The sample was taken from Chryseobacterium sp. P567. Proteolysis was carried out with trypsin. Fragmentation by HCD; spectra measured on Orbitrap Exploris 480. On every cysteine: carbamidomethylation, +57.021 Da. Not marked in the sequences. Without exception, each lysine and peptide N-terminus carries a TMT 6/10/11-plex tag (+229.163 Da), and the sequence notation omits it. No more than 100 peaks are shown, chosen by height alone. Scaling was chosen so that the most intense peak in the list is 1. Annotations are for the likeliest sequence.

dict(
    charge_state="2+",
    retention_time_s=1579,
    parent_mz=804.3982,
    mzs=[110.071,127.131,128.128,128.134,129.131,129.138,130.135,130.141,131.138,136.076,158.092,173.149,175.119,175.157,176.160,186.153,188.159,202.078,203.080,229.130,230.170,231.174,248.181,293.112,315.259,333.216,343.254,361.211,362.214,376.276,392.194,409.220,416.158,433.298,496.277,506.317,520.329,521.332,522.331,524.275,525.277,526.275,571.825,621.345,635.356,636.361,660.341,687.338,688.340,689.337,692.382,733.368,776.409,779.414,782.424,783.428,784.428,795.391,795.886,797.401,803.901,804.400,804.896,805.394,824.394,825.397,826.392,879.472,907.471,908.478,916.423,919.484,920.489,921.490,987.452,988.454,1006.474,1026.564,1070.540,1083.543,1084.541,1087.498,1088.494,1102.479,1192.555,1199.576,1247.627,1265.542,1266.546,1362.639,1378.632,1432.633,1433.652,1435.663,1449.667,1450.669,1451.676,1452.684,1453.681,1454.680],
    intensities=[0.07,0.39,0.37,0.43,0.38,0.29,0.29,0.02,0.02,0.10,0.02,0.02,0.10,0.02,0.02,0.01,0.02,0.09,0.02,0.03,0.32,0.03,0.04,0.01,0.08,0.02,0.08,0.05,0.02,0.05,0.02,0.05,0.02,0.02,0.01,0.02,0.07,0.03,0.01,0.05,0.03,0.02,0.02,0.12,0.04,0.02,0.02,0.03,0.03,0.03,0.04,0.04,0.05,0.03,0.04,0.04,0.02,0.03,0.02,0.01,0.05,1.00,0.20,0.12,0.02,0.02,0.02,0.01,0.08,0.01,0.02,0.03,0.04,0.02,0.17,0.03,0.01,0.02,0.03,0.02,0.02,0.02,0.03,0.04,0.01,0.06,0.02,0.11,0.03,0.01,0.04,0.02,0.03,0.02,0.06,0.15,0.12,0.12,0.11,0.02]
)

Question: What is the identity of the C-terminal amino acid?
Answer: Residue: arginine (R).

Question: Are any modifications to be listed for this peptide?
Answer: Modified: yes (deamidation on N3).

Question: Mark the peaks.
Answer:
m/z 175.12: y1 +R
m/z 409.22: y3 +YA
m/z 916.42: y7
m/z 987.45: y8 +A
m/z 1102.48: y9 +N(+0.98)
m/z 1265.54: y10 +Y
m/z 343.25: b1 +I
m/z 506.32: b2 +Y
m/z 621.35: b3 +N(+0.98)
m/z 692.38: b4 +A
m/z 779.41: b5 +S
m/z 907.47: b6 +Q
m/z 1070.54: b7 +Y
m/z 1199.58: b8 +E
m/z 1362.64: b9 +Y
m/z 158.09: y1-NH3
m/z 229.13: y2-NH3
m/z 392.19: y3-NH3
m/z 315.26: a1
m/z 879.47: a6
m/z 795.39: precursor-H2O++
m/z 804.40: precursor++
m/z 136.08: Imm-Y
m/z 230.17: tag ion
m/z 127.13: reporter ion
m/z 128.13: reporter ion
m/z 128.13: reporter ion
m/z 129.13: reporter ion
m/z 129.14: reporter ion
m/z 130.14: reporter ion
m/z 130.14: reporter ion
m/z 131.14: reporter ion
m/z 231.17: tag ion 13C
m/z 795.89: precursor-H2O++ 13C
m/z 804.90: precursor++ 13C
m/z 805.39: precursor++ 13C2
m/z 908.48: b6 13C
m/z 988.45: y8 13C
m/z 1266.55: y10 13C

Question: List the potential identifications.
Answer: IYN(+0.98)ASQYEYAR
Estimated confidence: very high

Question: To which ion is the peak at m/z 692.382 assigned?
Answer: The peak at m/z 692.382 is the ion b4, which here means the first 4 residues (IYNA), charge 1+.

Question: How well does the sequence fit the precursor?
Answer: Taking 804.3988 as the calculated m/z, the error equals -0.7 ppm.